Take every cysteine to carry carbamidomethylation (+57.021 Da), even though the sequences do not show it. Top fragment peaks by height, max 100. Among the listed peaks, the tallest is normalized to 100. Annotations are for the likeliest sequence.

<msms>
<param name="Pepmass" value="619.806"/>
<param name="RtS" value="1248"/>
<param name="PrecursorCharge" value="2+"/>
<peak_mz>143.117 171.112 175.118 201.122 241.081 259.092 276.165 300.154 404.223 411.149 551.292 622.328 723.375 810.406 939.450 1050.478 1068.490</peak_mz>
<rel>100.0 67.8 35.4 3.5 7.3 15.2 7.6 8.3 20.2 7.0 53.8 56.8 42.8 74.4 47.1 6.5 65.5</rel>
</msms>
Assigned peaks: y1 +R = 175.118; y2 +T = 276.165; y3 +Q = 404.223; y4 +F = 551.292; y5 +A = 622.328; y6 +T = 723.375; y7 +S = 810.406; y8 +E = 939.450; y9 +E = 1068.490; b2 +AV = 171.112; b3 +E = 300.154; y9-H2O = 1050.478; a2 = 143.117; internal-EE-H2O = 241.081; internal-EE = 259.092
ID: AVEESTAFQTR [0.99]
Formula: C52H83N15O20
Monoisotopic mass: 1237.5939 Da
Explained intensity: 98%
Backbone bonds with an ion: 9 of 10
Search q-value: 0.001
Measured neutral mass: 1237.597 Da
Order not fixed by the main ion series: A1-V2

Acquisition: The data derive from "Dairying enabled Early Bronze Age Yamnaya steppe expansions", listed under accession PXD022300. Recorded for this sample: organism: Homo sapiens; material: dental calculus (ancient). enzyme=trypsin. Instrument of acquisition: Q Exactive HF.